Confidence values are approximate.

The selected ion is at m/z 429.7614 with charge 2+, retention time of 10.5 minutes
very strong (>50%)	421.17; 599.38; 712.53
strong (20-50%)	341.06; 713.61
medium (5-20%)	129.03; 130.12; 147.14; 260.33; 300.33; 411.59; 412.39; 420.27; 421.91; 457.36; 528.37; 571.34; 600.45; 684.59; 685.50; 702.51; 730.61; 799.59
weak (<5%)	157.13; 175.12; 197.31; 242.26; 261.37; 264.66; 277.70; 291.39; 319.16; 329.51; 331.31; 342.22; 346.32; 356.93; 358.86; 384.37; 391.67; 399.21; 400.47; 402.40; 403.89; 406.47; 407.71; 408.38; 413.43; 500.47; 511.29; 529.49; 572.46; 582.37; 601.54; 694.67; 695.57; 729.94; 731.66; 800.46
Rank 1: RTAQAALK, 0.99
Modifications: none
Calculated monoisotopic mass: 857.5083 Da
Error: -0.1 ppm
Cleavages seen: 5 of 7
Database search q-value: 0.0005
Residues the ladder does not order: T2-Q4
Assigned peaks: 147.14 -> y1; 242.26 -> y2-H2O; 260.33 -> y2; 331.31 -> y3; 402.40 -> y4; 421.17 -> p-H2O 2+; 457.36 -> b4; 500.47 -> a5; 528.37 -> b5; 529.49 -> b5 iso1; 582.37 -> b6-NH3; 599.38 -> b6; 600.45 -> b6 iso1; 684.59 -> a7 or y7-H2O; 695.57 -> b7-NH3; 702.51 -> y7; 712.53 -> b7; 713.61 -> b7 iso1

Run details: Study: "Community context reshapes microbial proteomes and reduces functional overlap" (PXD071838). Seven gut bacterial species were grown in YCFA medium with wheat straw fiber or fructose as single cultures, pairwise cultures and four-member consortia to test how community partners reshape each species' proteome. Cell pellets and culture supernatants were profiled by GeLC-MS/MS or fractionated shotgun proteomics. Enzyme: trypsin. Method used for fragmentation: CID. Fragment masses are of low resolution, good to about 0.5 m/z.